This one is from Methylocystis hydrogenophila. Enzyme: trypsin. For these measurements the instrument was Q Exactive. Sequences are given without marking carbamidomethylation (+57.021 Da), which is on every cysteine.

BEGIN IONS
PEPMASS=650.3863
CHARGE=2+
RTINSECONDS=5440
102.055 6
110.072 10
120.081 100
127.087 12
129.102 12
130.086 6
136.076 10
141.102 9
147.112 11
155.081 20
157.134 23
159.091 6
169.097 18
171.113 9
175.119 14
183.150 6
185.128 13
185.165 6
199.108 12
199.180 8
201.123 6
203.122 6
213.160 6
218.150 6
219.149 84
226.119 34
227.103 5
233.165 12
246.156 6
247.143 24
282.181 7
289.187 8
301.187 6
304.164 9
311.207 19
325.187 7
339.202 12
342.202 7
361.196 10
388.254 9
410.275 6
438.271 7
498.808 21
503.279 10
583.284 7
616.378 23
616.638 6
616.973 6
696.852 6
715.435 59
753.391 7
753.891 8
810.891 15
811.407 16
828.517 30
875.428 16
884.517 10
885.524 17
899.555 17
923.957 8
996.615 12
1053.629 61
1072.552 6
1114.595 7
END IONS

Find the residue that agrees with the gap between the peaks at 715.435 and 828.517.
gap=113.082; residue=leucine or isoleucine (L/I); residue mass=113.084

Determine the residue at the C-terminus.
Residue: lysine (K).

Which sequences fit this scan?
1. FVGPAIVIDVAAK, probability 99%

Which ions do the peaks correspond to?
* 120.081 = F immonium
* 127.087 = int(GP-CO)
* 129.102 = y1-H2O
* 130.086 = y1-NH3
* 141.102 = int(PA-CO)
* 147.112 = y1
* 155.081 = int(GP)
* 157.134 = int(AI-CO)
* 169.097 = int(PA)
* 171.113 = int(VA)
* 185.128 = int(AI)
* 185.165 = int(IV-CO)
* 201.123 = y2-NH3
* 213.160 = int(IV)
* 218.150 = y2
* 219.149 = a2
* 226.119 = int(GPA)
* 247.143 = b2
* 282.181 = int(PAI)
* 289.187 = y3
* 304.164 = b3
* 325.187 = int(VGPA)
* 339.202 = int(GPAI)
* 388.254 = y4
* 498.808 = y10^2
* 503.279 = y5
* 715.435 = y7
* 828.517 = y8
* 899.555 = y9
* 996.615 = y10
* 1053.629 = y11

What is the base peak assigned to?
m/z 120.081 is labelled F immonium, which refers to the immonium ion of phenylalanine.

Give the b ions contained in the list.
b2 and b3.

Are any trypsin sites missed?
It has none.

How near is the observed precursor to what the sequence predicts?
Since the calculated m/z is 650.3872, the error works out to -1.4 ppm.